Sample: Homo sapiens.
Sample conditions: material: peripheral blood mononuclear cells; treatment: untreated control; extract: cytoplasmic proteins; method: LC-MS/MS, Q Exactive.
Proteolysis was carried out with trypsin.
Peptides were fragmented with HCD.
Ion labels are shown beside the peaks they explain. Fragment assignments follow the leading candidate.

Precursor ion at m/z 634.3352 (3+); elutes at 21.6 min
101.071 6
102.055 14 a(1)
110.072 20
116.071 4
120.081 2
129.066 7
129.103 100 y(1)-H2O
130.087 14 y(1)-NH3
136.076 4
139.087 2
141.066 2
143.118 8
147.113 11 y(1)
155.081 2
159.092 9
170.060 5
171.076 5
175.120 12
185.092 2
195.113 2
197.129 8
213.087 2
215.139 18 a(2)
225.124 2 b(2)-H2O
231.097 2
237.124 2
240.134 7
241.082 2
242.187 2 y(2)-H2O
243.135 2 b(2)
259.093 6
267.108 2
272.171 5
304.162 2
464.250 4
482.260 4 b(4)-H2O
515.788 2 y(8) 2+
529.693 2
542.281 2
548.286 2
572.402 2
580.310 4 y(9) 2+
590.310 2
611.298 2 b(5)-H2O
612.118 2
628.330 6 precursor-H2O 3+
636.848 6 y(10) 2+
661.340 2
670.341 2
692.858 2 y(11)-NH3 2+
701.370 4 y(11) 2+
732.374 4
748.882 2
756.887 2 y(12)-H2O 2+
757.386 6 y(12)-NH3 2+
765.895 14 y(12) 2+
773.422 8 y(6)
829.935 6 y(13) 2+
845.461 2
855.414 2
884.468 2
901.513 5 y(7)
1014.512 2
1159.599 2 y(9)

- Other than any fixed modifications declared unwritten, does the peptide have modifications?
  The answer is no.

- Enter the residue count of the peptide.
  Residue count: 15.

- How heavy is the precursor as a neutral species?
  Result 1899.984 Da; calc: (m/z − 1.00728) × 3.

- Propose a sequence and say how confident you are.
  ELKEEIEEKNRENLK (very high, 99%)